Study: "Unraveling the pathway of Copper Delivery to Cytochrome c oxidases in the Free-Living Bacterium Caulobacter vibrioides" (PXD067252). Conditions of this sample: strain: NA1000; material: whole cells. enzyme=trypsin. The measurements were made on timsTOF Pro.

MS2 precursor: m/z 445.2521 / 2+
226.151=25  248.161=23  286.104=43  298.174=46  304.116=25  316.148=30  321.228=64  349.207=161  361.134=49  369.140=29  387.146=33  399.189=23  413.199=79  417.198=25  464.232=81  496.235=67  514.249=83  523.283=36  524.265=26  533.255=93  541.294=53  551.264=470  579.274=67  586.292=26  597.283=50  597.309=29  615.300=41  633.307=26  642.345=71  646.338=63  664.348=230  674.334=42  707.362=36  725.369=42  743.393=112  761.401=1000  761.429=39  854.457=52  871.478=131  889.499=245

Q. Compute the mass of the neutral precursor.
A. First m/z − 1.00728, then × 2: 888.490 Da.

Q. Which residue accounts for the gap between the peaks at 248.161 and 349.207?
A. gap=101.046; residue=threonine (T); residue mass=101.048

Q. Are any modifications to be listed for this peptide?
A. None.

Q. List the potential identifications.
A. KPISDTTK
Probability: 0.99

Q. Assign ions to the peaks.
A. 248.161: y2+, 349.207: y3+, 464.232: y4+, 551.264: y5+, 664.348: y6+, 761.401: y7+, 226.151: b2+, 541.294: b5+, 642.345: b6+, 743.393: b7+, 533.255: y5-H2O+, 646.338: y6-H2O+, 321.228: b3-H2O+, 523.283: b5-H2O+, 524.265: b5-NH3+, 725.369: b7-H2O+, 889.499: parent+, 298.174: int. PIS, 316.148: int. ISD, 413.199: int. PISD, 417.198: int. ISDT, 514.249: int. PISDT

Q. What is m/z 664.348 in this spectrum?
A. Peak m/z 664.348 -> y6+: the last 6 residues (ISDTTK), charge 1+.